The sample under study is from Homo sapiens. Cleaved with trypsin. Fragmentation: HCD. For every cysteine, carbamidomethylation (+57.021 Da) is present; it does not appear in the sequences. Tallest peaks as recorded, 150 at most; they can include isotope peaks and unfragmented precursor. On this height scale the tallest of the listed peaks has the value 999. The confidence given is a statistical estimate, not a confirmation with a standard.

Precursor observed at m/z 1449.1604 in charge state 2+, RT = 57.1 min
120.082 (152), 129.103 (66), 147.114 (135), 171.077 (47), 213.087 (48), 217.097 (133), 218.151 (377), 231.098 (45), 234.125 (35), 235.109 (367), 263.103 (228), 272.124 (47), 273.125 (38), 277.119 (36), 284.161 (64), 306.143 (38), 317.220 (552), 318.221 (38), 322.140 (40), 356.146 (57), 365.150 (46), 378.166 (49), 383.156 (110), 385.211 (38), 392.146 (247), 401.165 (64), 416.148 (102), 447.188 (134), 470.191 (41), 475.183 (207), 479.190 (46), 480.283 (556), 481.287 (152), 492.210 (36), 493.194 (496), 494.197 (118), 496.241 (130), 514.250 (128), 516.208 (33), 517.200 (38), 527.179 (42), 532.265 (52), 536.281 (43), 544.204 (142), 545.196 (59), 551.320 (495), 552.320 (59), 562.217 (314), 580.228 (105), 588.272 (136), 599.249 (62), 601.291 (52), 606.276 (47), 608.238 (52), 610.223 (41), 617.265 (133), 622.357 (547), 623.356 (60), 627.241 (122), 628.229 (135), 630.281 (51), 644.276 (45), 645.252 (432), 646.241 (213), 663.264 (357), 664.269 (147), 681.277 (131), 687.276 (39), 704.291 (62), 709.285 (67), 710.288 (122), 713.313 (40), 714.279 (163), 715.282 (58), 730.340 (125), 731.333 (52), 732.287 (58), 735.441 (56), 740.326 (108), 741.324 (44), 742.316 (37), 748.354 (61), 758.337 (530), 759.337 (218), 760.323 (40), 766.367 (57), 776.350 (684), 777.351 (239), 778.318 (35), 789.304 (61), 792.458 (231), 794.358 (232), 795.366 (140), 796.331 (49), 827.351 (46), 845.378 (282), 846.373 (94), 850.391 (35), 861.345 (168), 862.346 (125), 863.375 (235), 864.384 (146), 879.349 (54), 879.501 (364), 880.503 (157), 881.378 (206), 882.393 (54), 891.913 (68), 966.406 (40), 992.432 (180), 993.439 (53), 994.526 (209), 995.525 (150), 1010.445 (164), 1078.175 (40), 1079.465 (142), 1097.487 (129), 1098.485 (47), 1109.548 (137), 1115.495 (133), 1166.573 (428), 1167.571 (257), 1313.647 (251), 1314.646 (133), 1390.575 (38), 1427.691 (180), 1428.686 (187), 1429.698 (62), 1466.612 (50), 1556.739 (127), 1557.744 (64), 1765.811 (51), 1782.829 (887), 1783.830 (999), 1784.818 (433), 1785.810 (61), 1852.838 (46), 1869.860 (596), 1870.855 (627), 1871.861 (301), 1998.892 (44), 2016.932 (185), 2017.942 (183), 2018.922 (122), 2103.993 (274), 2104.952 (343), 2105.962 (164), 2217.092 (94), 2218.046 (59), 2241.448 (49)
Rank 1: N[+0.9840]FETSTLSFSPEENFGDDSGLAAYVAK
Posterior probability: 0.99
PTMs: deamidation on N1; Elemental formula: C128H185N29O48; Monoisotopic mass: 2896.2927 Da; Explained intensity: 67%; Bond coverage: 24 of 26; Organism: Homo sapiens; Precursor neutral mass: 2896.306 Da; Order taken from the database: N1-F2, P11-E12
Annotation: 120.082 is imm(F), 129.103 is y1-18, 147.114 is y1, 213.087 is ET-18 internal, 218.151 is y2, 231.098 is ET internal, 235.109 is a2, 263.103 is b2, 277.119 is FE internal, 306.143 is AAY internal, 317.220 is y3, 318.221 is y3 iso1, 322.140 is SFS internal, 356.146 is PEE internal, 378.166 is FET internal, 392.146 is b3, 470.191 is PEEN internal, 475.183 is b4-18, 480.283 is y4, 481.287 is y4 iso1, 493.194 is b4, 494.197 is b4 iso1, 551.320 is y5, 552.320 is y5 iso1, 562.217 is b5-18, 580.228 is b5, 622.357 is y6, 623.356 is y6 iso1, 663.264 is b6-18, 664.269 is b6-18 iso1, 681.277 is b6, 735.441 is y7, 766.367 is a7, 776.350 is b7-18, 777.351 is b7-18 iso1, 792.458 is y8, 794.358 is b7, 795.366 is b7 iso1, 863.375 is b8-18, 864.384 is b8-18 iso1, 879.501 is y9, 880.503 is y9 iso1, 891.913 is y17^2, 994.526 is y10, 995.525 is y10 iso1, 1010.445 is b9-18, 1097.487 is b10-18, 1098.485 is b10-18 iso1, 1109.548 is y11, 1115.495 is b10, 1166.573 is y12, 1167.571 is y12 iso1, 1313.647 is y13, 1314.646 is y13 iso1, 1427.691 is y14, 1428.686 is y14 iso1, 1429.698 is y14 iso2, 1556.739 is y15, 1557.744 is y15 iso1, 1765.811 is y17-17, 1782.829 is y17, 1783.830 is y17 iso1, 1784.818 is y17 iso2, 1785.810 is y17 iso3, 1852.838 is y18-17, 1869.860 is y18, 1870.855 is y18 iso1, 1871.861 is y18 iso2, 1998.892 is y19-18, 2016.932 is y19, 2017.942 is y19 iso1